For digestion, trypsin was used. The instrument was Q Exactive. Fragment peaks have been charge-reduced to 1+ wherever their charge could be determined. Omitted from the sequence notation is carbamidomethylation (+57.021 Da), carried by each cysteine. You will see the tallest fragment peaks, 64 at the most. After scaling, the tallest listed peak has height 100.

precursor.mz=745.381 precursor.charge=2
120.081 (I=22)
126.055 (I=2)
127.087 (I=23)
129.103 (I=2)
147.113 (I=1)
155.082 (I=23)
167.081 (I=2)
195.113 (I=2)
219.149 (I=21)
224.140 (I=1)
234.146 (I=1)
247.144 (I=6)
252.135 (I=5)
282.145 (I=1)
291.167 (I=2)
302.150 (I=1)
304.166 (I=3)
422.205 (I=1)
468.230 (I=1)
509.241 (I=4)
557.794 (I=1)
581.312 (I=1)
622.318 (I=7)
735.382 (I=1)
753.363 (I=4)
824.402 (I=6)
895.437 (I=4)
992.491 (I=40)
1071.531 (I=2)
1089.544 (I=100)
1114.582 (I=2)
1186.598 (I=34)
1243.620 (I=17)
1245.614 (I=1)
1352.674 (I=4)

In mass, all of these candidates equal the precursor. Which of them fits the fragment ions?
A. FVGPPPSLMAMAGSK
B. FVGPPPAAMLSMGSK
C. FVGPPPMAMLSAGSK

B, that is, FVGPPPAAMLSMGSK. Ion matches (b and y): 11 for A, 15 for B and 11 for C.

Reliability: 99%
Fragment annotation: immonium F (120.081), internal GP-CO (127.087), y1-H2O (129.103), y1 (147.113), internal GP (155.082), internal PP (195.113), a2 (219.149), y2 (234.146), b2 (247.144), internal GPP (252.135), y3 (291.167), b3 (304.166), y4 (422.205), internal PPAAM (468.230), y5 (509.241), internal PPAAML (581.312), y6 (622.318), y7 (753.363), y8 (824.402), y9 (895.437), y10 (992.491), y11-H2O (1071.531), y11 (1089.544), y12 (1186.598), y13 (1243.620)